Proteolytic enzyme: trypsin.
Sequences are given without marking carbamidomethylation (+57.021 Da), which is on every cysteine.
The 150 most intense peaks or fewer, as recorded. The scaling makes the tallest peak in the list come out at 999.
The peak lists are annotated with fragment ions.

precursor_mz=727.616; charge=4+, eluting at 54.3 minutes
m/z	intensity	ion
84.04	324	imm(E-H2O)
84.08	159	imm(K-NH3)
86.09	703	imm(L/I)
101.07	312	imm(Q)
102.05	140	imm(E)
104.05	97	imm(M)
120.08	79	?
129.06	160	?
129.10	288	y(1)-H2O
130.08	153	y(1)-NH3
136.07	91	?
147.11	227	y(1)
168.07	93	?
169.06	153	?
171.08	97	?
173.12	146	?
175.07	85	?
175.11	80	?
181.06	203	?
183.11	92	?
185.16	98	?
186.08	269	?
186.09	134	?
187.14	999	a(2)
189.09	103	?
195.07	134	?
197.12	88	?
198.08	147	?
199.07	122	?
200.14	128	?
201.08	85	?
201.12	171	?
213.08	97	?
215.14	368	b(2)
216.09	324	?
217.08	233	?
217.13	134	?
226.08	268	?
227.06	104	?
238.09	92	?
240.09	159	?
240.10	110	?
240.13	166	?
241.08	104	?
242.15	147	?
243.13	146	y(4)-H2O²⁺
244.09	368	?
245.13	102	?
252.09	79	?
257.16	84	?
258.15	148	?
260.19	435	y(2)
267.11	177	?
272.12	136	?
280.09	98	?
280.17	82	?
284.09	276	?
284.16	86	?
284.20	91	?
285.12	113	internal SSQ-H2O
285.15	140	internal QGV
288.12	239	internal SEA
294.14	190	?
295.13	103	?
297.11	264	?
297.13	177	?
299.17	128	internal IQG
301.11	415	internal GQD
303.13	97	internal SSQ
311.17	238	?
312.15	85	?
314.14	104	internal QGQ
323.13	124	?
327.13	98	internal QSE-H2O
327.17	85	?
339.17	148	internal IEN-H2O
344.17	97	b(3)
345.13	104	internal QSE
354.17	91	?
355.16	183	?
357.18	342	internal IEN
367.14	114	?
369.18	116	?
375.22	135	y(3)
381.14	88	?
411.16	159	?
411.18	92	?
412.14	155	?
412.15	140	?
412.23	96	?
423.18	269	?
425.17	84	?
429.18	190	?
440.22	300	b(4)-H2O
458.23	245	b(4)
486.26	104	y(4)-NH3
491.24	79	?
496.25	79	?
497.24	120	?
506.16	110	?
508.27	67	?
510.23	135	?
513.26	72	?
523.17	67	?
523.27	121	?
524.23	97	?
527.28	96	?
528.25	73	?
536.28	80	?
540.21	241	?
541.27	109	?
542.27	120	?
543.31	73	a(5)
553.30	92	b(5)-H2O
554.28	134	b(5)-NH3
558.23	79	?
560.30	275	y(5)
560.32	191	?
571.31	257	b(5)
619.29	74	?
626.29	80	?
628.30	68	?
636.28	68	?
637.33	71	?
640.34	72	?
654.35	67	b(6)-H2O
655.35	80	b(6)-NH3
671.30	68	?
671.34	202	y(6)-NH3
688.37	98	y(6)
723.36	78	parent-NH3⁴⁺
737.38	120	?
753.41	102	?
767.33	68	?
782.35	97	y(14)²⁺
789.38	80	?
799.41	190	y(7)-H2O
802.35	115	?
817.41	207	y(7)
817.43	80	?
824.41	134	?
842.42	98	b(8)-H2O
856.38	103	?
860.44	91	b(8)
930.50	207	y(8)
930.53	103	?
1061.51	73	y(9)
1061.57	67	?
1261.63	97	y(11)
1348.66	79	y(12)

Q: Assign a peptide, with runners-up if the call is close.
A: TIENITTSIQGVSSQSEAMIEQGQDIK
Match confidence: 99%

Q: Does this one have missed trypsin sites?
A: There are none.

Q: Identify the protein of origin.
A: Methyl-accepting chemotaxis protein TlpA (tlpA, A0AAE7PHF0, Helicobacter pylori), residues 525 to 551; number of other genes with the same peptide: 31.

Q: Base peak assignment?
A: Assignment for m/z 187.14: a(2), i.e. the first 2 residues (TI), charge 1+, minus CO.

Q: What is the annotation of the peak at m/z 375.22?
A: It is y(3) at m/z 375.22: the last 3 residues (DIK), charge 1+.